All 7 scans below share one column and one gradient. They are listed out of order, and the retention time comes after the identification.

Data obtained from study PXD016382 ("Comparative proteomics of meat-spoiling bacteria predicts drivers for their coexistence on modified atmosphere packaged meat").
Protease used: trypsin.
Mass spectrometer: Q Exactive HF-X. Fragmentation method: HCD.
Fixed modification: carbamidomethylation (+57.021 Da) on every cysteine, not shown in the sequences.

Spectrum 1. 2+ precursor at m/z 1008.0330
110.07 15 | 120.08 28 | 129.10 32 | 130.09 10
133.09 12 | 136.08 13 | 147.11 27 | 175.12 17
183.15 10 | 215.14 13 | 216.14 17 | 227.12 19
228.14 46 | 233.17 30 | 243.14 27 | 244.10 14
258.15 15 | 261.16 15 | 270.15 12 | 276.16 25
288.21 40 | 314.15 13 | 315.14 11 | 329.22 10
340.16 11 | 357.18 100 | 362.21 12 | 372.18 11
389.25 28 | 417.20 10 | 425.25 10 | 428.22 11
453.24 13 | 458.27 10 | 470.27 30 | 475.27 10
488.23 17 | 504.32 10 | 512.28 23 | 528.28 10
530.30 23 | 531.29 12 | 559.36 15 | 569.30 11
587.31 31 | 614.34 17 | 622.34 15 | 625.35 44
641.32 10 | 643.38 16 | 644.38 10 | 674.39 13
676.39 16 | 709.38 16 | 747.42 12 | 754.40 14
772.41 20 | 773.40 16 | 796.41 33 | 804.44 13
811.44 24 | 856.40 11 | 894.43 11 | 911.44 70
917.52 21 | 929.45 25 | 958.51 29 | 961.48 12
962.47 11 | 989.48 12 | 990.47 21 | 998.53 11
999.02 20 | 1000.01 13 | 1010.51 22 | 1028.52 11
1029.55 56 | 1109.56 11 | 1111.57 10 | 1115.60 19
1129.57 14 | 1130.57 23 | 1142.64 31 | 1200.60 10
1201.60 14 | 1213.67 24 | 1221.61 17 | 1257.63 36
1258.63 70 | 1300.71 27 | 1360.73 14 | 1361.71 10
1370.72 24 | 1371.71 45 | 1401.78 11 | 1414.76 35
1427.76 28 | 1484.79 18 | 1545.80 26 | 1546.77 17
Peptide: LNELMNSAIAFHDAVIEK
Estimated confidence: 99%
Labelled peaks: 110.07 [imm. H] | 120.08 [imm. F] | 129.10 [y1-H2O] | 130.09 [y1-NH3] | 147.11 [y1] | 228.14 [b2] | 258.15 [y2-H2O] | 276.16 [y2] | 340.16 [b3-NH3] | 357.18 [b3] | 389.25 [y3] | 453.24 [b4-NH3] | 470.27 [b4] | 488.23 [int(NELM)] | 674.39 [y6] | 773.40 [y14++] | 811.44 [y7] | 856.40 [b8-NH3] | 958.51 [y8] | 999.02 [precursor-H2O++] | 1029.55 [y9] | 1142.64 [y10] | 1213.67 [y11] | 1300.71 [y12] | 1414.76 [y13] | 1545.80 [y14]
Apparently also in the isolation window: LESSLIIGATVGEEGPGDLR, 2+, precursor 1007.04. Ions: 175.12 [y1] | 243.14 [b2] | 288.21 [y2] | 417.20 [b4] | 929.45 [y9] | 1028.52 [y10] | 1129.57 [y11] | 1200.60 [y12] | 1257.63 [y13] | 1370.72 [y14]
Elution time: 55.1 minutes

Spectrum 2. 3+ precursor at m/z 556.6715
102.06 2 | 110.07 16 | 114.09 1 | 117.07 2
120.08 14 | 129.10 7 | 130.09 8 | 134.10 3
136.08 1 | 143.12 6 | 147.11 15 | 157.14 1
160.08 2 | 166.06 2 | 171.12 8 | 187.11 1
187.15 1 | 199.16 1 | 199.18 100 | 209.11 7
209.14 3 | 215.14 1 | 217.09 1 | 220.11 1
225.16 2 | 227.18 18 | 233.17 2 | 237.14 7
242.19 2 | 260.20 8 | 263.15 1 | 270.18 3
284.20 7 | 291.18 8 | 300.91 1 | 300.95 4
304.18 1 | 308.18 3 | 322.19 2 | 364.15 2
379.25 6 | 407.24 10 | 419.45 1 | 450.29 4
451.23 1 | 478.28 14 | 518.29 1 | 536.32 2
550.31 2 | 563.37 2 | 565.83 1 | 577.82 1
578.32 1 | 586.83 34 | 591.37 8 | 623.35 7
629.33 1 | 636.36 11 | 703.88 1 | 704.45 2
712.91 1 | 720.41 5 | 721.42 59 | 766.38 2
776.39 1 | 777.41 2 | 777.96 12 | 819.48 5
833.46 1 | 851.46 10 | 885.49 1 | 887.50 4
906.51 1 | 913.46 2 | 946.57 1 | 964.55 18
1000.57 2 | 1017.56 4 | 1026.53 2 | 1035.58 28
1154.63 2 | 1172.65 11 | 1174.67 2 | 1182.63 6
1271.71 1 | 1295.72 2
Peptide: LIGIVHALEVSEFIK
Estimated confidence: 99%
Labelled peaks: 102.06 [imm. E] | 110.07 [imm. H] | 120.08 [imm. F] | 129.10 [y1-H2O] | 130.09 [y1-NH3] | 143.12 [int(IG-CO)] | 147.11 [y1] | 171.12 [int(IG)] | 187.11 [int(VS)] | 199.18 [a2] | 209.11 [int(HA)] | 209.14 [int(VH-CO)] | 217.09 [int(SE)] | 227.18 [b2] | 237.14 [int(VH)] | 242.19 [y2-H2O] | 260.20 [y2] | 270.18 [int(GIV)] | 284.20 [b3] | 308.18 [int(VHA)] | 322.19 [int(HAL)] | 364.15 [int(SEF)] | 451.23 [int(HALE)] | 518.29 [y9++] | 536.32 [y4] | 577.82 [y10-H2O++] | 578.32 [y10-NH3++] | 586.83 [y10++] | 623.35 [y5] | 636.36 [y11++] | 704.45 [b7] | 721.42 [y13++] | 777.96 [y14++] | 851.46 [y7] | 964.55 [y8] | 1035.58 [y9] | 1154.63 [y10-H2O] | 1172.65 [y10] | 1271.71 [y11]
Elution time: 59.8 minutes

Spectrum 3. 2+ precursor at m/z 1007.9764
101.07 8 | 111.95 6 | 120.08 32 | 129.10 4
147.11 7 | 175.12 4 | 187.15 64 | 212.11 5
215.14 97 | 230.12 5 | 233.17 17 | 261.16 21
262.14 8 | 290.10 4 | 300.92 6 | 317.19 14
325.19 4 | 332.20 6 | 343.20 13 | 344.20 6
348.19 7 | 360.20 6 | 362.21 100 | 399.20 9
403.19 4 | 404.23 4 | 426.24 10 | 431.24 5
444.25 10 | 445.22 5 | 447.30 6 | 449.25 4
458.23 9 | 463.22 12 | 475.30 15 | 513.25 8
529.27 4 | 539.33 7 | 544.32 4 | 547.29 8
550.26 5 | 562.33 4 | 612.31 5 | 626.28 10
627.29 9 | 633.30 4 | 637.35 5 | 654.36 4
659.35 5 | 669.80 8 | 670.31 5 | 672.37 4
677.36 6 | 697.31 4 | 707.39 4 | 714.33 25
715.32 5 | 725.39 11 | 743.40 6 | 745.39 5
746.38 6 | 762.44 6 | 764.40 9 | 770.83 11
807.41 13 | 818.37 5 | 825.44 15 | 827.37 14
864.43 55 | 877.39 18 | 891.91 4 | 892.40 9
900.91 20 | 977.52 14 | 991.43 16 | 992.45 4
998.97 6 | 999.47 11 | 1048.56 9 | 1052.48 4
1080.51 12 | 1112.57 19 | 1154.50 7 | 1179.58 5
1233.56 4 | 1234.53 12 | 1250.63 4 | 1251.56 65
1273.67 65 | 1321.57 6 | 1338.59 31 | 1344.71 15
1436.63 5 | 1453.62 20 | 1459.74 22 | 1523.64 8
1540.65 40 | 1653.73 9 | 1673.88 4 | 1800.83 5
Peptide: TLFLSDSPYNYSNNHDK
Estimated confidence: 99%
Labelled peaks: 120.08 [imm. F] | 129.10 [y1-H2O] | 147.11 [y1] | 187.15 [a2] | 215.14 [b2] | 233.17 [int(LF-CO)] | 261.16 [int(LF)] | 262.14 [y2] | 290.10 [int(SDS)] | 344.20 [b3-H2O] | 348.19 [int(FLS)] | 362.21 [b3] | 399.20 [y3] | 403.19 [int(LSDS)] | 447.30 [a4] | 463.22 [int(FLSD)] | 475.30 [b4] | 513.25 [y4] | 544.32 [b5-H2O] | 562.33 [b5] | 626.28 [y10++] | 627.29 [y5] | 659.35 [b6-H2O] | 669.80 [y11++] | 677.36 [b6] | 714.33 [y6] | 746.38 [b7-H2O] | 764.40 [b7] | 770.83 [y13++] | 818.37 [y14-H2O++] | 827.37 [y14++] | 877.39 [y7] | 891.91 [y15-H2O++] | 892.40 [y15-NH3++] | 900.91 [y15++] | 991.43 [y8] | 998.97 [precursor-H2O++] | 999.47 [precursor-H2O++ 13C] | 1154.50 [y9] | 1234.53 [y10-NH3] | 1251.56 [y10] | 1321.57 [y11-NH3] | 1338.59 [y11] | 1453.62 [y12] | 1540.65 [y13] | 1653.73 [y14]
Elution time: 45.7 minutes

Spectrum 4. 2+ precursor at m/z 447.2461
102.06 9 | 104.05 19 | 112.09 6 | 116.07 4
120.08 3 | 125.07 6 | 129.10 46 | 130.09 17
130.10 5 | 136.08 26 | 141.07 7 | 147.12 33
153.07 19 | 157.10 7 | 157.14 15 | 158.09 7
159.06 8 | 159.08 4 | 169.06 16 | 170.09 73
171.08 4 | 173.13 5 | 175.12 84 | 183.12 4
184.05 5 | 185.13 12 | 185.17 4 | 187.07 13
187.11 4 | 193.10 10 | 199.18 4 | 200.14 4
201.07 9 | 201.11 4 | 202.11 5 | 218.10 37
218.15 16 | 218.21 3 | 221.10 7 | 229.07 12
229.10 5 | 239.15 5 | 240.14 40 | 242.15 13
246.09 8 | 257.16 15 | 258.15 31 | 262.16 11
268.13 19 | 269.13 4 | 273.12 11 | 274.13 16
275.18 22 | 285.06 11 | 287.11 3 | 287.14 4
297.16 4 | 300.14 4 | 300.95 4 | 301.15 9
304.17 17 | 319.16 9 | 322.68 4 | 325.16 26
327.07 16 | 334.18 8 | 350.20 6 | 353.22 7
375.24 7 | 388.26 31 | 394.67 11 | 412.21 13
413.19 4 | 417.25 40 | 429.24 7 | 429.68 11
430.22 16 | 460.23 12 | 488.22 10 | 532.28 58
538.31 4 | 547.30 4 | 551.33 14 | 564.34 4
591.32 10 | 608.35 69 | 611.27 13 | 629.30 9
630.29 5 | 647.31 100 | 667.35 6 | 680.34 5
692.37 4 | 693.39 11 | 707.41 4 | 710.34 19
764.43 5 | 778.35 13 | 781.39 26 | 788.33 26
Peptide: EGVGYIQK
Estimated confidence: 99%
Labelled peaks: 102.06 [a1] | 129.10 [y1-H2O] | 130.09 [y1-NH3] | 136.08 [imm. Y] | 147.12 [y1] | 159.08 [a2] | 169.06 [b2-H2O] | 187.07 [b2] | 257.16 [y2-H2O] | 258.15 [a3] | 268.13 [b3-H2O] | 275.18 [y2] | 325.16 [b4-H2O] | 334.18 [int(GYI)] | 388.26 [y3] | 488.22 [b5-H2O] | 551.33 [y4] | 591.32 [y5-NH3] | 608.35 [y5] | 707.41 [y6]
Elution time: 31.5 minutes

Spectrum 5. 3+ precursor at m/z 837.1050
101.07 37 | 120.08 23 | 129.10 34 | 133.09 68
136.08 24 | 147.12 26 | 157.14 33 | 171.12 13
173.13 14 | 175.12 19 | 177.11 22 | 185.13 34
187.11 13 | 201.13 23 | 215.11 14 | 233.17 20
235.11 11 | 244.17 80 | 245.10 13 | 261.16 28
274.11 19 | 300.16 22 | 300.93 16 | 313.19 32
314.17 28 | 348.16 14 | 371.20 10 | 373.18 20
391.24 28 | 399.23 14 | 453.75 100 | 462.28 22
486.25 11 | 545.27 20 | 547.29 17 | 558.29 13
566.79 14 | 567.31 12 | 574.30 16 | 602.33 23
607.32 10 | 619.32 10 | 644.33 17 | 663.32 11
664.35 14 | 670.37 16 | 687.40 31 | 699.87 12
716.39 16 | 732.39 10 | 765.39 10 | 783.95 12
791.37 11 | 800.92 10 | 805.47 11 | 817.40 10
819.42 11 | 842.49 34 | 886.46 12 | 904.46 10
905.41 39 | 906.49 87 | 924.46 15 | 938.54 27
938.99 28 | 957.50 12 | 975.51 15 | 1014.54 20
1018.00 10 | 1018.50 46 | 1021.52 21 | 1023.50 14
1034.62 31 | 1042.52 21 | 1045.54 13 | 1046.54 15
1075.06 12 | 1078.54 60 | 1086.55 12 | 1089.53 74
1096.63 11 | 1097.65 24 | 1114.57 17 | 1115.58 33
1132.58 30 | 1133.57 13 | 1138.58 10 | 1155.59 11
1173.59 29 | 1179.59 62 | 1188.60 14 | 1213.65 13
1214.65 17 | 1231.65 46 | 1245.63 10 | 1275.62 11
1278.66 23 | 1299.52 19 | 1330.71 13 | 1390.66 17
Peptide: LAQFNIKDDSVVTGDPM(ox)SIAFPK
Estimated confidence: 99%
Labelled peaks: 101.07 [imm. Q] | 120.08 [imm. F] | 129.10 [y1-H2O] | 147.12 [y1] | 157.14 [a2] | 185.13 [b2] | 244.17 [y2] | 274.11 [int(TGD)] | 313.19 [b3] | 373.18 [int(VTGD)] | 391.24 [y3] | 453.75 [y8++] | 462.28 [y4] | 566.79 [b10++] | 574.30 [b5] | 607.32 [b11-H2O++] | 663.32 [int(PM(ox)SIAF)] | 670.37 [b6-NH3] | 687.40 [b6] | 716.39 [b13++] | 842.49 [y8-CH4SO] | 906.49 [y8] | 924.46 [b17++] | 1014.54 [y10-CH4SO] | 1021.52 [y9] | 1045.54 [b9] | 1046.54 [b9 13C] | 1078.54 [y10] | 1114.57 [b10-H2O] | 1115.58 [y11-CH4SO] | 1132.58 [b10] | 1133.57 [b21++] | 1173.59 [b22-NH3++] | 1179.59 [y11] | 1213.65 [b11-H2O] | 1214.65 [b11-H2O 13C] | 1231.65 [b11] | 1278.66 [y12] | 1330.71 [b12]
Elution time: 53.2 minutes

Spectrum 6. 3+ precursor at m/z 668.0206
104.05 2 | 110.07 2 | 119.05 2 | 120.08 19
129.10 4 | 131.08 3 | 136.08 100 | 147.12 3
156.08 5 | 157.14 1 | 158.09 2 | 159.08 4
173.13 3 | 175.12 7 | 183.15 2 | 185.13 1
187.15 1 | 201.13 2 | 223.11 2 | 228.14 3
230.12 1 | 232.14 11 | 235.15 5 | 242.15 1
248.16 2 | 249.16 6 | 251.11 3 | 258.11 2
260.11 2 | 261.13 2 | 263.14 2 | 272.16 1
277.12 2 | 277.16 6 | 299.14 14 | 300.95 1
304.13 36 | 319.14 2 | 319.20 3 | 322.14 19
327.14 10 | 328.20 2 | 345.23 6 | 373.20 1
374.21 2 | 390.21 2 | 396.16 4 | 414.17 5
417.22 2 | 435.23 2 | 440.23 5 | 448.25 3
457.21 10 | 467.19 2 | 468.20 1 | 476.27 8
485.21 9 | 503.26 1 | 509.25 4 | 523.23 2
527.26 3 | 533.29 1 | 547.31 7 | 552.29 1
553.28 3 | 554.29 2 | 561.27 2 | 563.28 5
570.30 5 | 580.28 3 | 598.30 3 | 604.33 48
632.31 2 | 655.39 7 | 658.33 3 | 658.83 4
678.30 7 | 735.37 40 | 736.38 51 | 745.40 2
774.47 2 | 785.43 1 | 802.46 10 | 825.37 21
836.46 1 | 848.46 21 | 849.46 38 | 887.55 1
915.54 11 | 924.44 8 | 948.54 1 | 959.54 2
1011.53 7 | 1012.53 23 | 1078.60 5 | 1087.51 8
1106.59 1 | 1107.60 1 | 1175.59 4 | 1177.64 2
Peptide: KIIGNEFIYVFDDEATK
Estimated confidence: 99%
Labelled peaks: 120.08 [imm. F] | 129.10 [y1-H2O] | 136.08 [imm. Y] | 147.12 [y1] | 248.16 [y2] | 319.20 [y3] | 448.25 [y4] | 563.28 [y5] | 655.39 [b6] | 678.30 [y6] | 774.47 [a7] | 785.43 [b7-NH3] | 802.46 [b7] | 825.37 [y7] | 887.55 [a8] | 915.54 [b8] | 924.44 [y8] | 1078.60 [b9] | 1087.51 [y9]
Apparently also in the isolation window: ASYYLMGAMLGR, 2+, precursor 666.84. Ions: 159.08 [b2] | 175.12 [y1] | 232.14 [y2] | 322.14 [b3] | 345.23 [y3] | 476.27 [y4] | 485.21 [b4] | 547.31 [y5] | 598.30 [b5] | 604.33 [y6] | 735.37 [y7] | 848.46 [y8] | 1011.53 [y9]
Elution time: 56.3 minutes

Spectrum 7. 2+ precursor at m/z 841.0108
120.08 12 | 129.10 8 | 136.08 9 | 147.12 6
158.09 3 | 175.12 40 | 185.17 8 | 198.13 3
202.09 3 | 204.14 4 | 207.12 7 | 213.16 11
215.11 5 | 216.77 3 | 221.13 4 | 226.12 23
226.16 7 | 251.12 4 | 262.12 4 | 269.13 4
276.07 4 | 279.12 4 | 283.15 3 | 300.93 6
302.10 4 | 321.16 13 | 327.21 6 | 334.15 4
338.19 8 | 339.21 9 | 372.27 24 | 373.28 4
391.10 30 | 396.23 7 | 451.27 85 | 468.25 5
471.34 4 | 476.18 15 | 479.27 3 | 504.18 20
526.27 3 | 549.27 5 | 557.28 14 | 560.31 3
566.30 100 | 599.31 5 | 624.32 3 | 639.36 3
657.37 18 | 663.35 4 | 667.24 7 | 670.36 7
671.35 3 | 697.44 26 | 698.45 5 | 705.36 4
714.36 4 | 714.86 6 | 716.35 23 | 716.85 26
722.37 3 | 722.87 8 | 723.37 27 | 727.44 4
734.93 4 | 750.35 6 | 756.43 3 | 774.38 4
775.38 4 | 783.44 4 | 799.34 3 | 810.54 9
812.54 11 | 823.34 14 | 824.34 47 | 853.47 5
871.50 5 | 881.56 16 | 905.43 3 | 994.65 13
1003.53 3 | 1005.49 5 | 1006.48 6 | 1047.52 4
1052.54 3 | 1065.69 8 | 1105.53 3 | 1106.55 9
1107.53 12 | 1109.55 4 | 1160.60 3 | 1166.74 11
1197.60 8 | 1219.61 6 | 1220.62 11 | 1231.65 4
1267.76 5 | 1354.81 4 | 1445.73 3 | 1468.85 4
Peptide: VLNSTTALALPEVPKK
Estimated confidence: 99%
Labelled peaks: 129.10 [y1-H2O] | 147.12 [y1] | 185.17 [a2] | 213.16 [b2] | 327.21 [b3] | 372.27 [y3] | 396.23 [b4-H2O] | 471.34 [y4] | 599.31 [b6-NH3] | 670.36 [b7-NH3] | 697.44 [y6] | 734.93 [y14++] | 783.44 [b8-NH3] | 871.50 [b9] | 881.56 [y8] | 994.65 [y9] | 1065.69 [y10] | 1166.74 [y11] | 1267.76 [y12] | 1354.81 [y13] | 1468.85 [y14]
Elution time: 46.7 minutes